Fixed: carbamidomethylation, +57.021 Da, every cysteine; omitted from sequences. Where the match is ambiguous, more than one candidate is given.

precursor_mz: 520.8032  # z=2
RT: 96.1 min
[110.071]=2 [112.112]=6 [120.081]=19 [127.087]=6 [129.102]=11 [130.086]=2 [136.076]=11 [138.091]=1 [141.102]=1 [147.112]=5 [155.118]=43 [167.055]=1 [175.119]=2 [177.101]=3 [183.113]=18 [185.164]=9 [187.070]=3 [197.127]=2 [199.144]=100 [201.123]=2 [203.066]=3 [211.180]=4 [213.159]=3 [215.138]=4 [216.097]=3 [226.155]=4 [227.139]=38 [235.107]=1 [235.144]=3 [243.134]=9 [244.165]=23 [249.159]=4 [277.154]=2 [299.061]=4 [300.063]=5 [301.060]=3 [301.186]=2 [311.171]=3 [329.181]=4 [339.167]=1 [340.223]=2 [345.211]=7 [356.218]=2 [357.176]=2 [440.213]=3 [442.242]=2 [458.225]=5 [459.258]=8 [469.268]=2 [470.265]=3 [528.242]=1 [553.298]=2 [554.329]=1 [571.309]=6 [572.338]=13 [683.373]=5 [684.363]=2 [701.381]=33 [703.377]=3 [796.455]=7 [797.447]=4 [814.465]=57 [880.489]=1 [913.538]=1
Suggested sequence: [Delta:H(2)C(2)]-TVIEINTPK
Conf.: moderate
Competing matches: none in contention
Neutral mass: 1039.592 Da
Peak identities:
199.144 → a2
814.465 → y7
227.139 → b2
701.381 → y6
244.165 → y2
572.338 → y5
129.102 → y1-H2O
243.134 → IE internal
185.164 → VI-CO internal
459.258 → y4
796.455 → y7-H2O
345.211 → y3
147.112 → y1
683.373 → y6-H2O
458.225 → EINT internal
215.138 → IE-CO internal
226.155 → y2-H2O
329.181 → INT internal
213.159 → VI internal
311.171 → INT-H2O internal
216.097 → NT internal
357.176 → EIN internal
130.086 → y1-NH3
469.268 → b4
340.223 → b3
356.218 → IEI internal
339.167 → EIN-H2O internal
554.329 → y5-H2O
913.538 → y8

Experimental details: Sample: Homo sapiens. The protease used was trypsin. Measured on Q Exactive (HCD).